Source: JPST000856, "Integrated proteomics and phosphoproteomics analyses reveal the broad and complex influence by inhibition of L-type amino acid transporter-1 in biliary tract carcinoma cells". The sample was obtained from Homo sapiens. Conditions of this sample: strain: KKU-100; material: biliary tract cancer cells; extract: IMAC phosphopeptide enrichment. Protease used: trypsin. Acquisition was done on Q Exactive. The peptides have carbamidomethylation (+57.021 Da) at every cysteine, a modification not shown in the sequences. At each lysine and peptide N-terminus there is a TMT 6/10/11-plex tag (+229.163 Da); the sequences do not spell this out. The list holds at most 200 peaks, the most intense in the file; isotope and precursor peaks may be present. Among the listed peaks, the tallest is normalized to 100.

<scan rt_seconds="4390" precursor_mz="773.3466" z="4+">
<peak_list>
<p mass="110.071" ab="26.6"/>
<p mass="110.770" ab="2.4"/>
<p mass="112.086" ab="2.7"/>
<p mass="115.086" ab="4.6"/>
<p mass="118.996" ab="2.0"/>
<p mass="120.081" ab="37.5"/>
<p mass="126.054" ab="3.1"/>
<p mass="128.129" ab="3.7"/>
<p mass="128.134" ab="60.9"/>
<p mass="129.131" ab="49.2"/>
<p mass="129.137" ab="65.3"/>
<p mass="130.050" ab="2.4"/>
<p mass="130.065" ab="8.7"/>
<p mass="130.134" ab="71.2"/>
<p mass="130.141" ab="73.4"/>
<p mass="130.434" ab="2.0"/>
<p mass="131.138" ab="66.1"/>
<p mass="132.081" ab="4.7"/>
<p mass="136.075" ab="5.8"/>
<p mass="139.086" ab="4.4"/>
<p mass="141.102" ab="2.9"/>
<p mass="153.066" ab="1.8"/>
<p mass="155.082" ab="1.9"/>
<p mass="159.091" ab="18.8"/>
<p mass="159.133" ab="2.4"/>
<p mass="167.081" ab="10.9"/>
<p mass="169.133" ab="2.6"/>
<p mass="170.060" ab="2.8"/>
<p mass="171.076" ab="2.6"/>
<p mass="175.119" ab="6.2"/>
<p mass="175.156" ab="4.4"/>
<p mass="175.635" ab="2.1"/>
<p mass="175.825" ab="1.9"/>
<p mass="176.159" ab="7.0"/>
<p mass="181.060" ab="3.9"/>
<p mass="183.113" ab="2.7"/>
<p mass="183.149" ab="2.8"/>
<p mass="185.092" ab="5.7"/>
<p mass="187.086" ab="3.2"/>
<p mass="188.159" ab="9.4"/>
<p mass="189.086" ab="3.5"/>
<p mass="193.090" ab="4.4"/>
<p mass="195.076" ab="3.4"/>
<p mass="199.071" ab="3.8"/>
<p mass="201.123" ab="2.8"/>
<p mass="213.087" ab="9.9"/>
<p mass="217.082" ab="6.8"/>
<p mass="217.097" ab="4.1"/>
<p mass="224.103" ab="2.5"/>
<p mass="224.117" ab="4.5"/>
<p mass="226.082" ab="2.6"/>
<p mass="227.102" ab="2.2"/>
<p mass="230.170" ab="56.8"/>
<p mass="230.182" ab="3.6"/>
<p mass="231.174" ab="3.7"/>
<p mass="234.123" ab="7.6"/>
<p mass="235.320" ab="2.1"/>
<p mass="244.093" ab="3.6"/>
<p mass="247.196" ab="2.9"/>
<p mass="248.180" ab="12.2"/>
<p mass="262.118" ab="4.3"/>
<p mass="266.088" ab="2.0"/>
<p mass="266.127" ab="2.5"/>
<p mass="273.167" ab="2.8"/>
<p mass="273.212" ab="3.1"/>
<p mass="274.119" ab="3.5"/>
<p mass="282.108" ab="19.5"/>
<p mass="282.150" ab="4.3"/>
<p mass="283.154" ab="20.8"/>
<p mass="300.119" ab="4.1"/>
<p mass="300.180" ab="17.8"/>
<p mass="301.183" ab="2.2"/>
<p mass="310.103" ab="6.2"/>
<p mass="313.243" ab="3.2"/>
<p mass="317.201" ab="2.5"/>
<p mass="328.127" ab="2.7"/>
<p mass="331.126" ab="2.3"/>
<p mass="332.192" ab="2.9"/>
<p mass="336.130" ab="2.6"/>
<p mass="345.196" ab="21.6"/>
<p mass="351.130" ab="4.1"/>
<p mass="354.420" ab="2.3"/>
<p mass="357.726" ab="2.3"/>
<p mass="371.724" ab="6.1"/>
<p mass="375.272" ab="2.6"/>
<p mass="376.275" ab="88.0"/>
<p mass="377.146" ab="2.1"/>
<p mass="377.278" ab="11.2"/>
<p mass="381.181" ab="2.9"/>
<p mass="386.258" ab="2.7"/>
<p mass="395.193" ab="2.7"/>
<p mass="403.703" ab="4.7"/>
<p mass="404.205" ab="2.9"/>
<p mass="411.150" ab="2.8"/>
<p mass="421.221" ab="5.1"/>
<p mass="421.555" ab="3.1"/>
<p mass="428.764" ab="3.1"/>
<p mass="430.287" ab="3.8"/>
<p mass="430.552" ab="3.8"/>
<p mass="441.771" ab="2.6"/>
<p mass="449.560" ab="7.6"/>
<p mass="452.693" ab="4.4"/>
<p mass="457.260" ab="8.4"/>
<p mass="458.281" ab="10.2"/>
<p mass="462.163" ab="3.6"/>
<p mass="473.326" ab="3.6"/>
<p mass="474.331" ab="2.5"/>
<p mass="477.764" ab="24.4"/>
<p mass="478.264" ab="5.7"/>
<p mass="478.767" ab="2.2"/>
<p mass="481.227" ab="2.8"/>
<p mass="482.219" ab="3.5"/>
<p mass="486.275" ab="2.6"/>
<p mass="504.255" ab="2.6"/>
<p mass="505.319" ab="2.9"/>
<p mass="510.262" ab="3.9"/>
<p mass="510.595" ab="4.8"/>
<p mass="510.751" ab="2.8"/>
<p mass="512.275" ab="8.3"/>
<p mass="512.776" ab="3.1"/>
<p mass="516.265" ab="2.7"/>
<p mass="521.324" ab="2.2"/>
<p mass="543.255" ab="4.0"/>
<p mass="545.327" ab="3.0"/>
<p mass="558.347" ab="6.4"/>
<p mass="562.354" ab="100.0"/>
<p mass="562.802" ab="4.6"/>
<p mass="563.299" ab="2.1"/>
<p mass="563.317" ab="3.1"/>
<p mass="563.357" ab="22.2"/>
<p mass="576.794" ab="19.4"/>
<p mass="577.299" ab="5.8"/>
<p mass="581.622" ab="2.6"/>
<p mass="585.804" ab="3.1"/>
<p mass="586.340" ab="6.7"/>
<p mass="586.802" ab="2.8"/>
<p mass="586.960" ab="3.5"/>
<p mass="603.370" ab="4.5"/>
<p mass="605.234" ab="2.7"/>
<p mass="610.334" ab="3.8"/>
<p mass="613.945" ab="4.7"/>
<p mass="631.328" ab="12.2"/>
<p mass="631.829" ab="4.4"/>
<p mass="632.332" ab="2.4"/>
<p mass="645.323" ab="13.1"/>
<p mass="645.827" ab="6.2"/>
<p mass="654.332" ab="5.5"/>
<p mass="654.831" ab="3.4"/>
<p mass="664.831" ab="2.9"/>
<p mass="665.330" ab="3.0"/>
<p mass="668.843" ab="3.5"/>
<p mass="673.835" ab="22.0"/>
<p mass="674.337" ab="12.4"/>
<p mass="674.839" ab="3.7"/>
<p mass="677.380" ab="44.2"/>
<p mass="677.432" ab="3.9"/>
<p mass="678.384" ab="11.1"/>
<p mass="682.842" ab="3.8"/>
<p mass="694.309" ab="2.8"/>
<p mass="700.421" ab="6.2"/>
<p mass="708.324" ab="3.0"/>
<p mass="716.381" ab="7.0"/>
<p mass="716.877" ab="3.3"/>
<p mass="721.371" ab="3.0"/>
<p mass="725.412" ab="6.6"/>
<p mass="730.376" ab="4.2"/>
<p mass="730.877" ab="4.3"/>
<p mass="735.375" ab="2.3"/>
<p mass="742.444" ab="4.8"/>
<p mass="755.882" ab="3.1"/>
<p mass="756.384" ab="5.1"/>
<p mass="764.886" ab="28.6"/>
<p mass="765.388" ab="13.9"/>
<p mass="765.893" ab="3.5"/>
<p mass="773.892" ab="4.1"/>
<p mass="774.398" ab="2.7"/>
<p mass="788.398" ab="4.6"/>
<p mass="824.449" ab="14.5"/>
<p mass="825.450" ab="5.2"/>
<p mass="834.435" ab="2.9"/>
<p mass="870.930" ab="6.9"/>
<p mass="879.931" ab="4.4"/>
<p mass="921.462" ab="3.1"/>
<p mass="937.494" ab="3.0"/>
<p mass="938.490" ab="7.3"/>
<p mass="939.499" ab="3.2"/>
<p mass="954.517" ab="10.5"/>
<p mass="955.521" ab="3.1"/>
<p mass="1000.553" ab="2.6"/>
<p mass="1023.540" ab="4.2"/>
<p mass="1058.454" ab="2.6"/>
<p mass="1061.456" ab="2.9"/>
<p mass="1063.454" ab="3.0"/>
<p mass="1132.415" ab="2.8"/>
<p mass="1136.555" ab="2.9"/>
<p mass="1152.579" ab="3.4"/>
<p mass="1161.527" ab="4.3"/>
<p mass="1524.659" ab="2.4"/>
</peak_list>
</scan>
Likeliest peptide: DIQRPDS(ph)EHGLSPDS(ph)ENFDWK [0.50]; or DIQRPDS(ph)EHGLS(ph)PDSENFDWK [0.45]
The site of the modification is ambiguous.
Taxon: Homo sapiens
Assigned peaks for the first candidate:
- 376.275: y(1)
- 562.354: y(2)
- 677.380: y(3)
- 824.449: y(4)
- 938.490: y(5)
- 345.196: b(1)
- 458.281: b(2)
- 586.340: b(3)
- 742.444: b(4)
- 371.724: b(4)++
- 954.517: b(6)
- 477.764: b(6)++
- 694.309: b(9)++
- 482.219: b(10)+++
- 545.327: y(2)-NH3
- 273.167: y(2)-NH3++
- 921.462: y(5)-NH3
- 1136.555: y(7)-H3PO4
- 725.412: b(4)-NH3
- 937.494: b(6)-NH3
- 1023.540: b(7)-H3PO4
- 512.275: b(7)-H3PO4++
- 1152.579: b(8)-H3PO4
- 576.794: b(8)-H3PO4++
- 645.323: b(9)-H3PO4++
- 673.835: b(10)-H3PO4++
- 730.376: b(11)-H3PO4++
- 879.931: b(14)-H3PO4++
- 317.201: a(1)
- 430.287: a(2)
- 558.347: a(3)
- 167.081: internal SP-H2O
- 183.113: internal LS-H2O
- 185.092: internal SP
- 201.123: internal LS
- 213.087: internal PD
- 226.082: internal EN-H2O
- 234.123: internal NF-CO
- 244.093: internal EN
- 262.118: internal NF
- 282.108: internal SPD-H2O
- 300.119: internal SPD
- 377.146: internal NFD
- 110.071: imm. H
- 112.086: imm. R-NH3
- 120.081: imm. F
- 159.091: imm. W
- 230.170: cleaved tag
- 128.129: reporter
- 128.134: reporter
- 129.131: reporter
- 129.137: reporter
- 130.134: reporter
- 130.141: reporter
- 131.138: reporter
- 231.174: cleaved tag isotope
- 377.278: y(1) isotope
- 478.264: b(6)++ isotope
- 478.767: b(6)++ 2nd isotope
- 512.776: b(7)-H3PO4++ isotope
- 577.299: b(8)-H3PO4++ isotope
- 645.827: b(9)-H3PO4++ isotope
- 674.337: b(10)-H3PO4++ isotope
- 674.839: b(10)-H3PO4++ 2nd isotope
- 678.384: y(3) isotope
- 730.877: b(11)-H3PO4++ isotope
- 825.450: y(4) isotope
- 939.499: y(5) isotope
- 955.521: b(6) isotope